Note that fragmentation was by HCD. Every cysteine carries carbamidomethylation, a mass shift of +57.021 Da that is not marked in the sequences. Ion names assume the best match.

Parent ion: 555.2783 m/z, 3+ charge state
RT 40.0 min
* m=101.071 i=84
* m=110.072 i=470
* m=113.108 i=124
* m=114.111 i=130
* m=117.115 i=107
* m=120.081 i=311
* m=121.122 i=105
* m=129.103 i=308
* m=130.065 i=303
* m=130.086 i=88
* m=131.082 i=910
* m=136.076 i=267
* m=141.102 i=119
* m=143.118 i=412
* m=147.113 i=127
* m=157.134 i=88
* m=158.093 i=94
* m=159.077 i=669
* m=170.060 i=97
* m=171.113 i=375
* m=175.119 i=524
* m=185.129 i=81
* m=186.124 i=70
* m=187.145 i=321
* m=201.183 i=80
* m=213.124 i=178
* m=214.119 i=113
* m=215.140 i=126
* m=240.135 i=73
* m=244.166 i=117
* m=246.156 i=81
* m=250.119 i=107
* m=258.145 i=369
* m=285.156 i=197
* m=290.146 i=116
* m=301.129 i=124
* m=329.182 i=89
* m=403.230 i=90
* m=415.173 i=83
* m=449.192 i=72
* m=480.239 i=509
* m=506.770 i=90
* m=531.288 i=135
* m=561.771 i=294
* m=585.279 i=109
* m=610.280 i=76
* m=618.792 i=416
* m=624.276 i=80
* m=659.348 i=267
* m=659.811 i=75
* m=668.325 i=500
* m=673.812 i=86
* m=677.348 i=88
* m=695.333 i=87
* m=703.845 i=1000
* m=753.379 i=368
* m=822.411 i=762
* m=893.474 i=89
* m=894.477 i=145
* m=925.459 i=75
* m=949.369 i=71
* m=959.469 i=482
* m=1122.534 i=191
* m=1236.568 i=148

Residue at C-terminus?
Arginine, i.e. R.

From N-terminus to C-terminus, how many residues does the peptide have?
Its length is 14 residues.

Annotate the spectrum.
703.85 y11++; 131.08 a2+; 822.41 y6+; 159.08 b2+; 175.12 y1+; 480.24 y7++; 668.33 y10++; 959.47 y7+; 110.07 H immonium; 618.79 y9++; 143.12 internal-AV-CO; 171.11 internal-AV; 258.15 b3+; 753.38 y12++; 561.77 y8++; 659.35 y5+; 136.08 Y immonium; 285.16 internal-AVN; 1122.53 y8+; 1236.57 y9+; 531.29 y4+; 301.13 internal-YH; 290.15 y2+; 214.12 internal-VN; 158.09 y1-NH3+; 403.23 y3+; 329.18 b4+; 695.33 y11-NH3++; 101.07 Q immonium; 415.17 internal-NYH; 610.28 y9-NH3++; 659.81 y10-NH3++; 240.14 b3-H2O+; 186.12 internal-VN-CO

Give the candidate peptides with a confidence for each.
SAVAVNYHYQQIDR
Est. probability: 99%

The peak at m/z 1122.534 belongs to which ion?
Assignment for m/z 1122.534: y8+, i.e. the last 8 residues (YHYQQIDR), charge 1+.

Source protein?
Threonine synthase-like 2 (THNSL2, Q86YJ6), residues 393 to 406.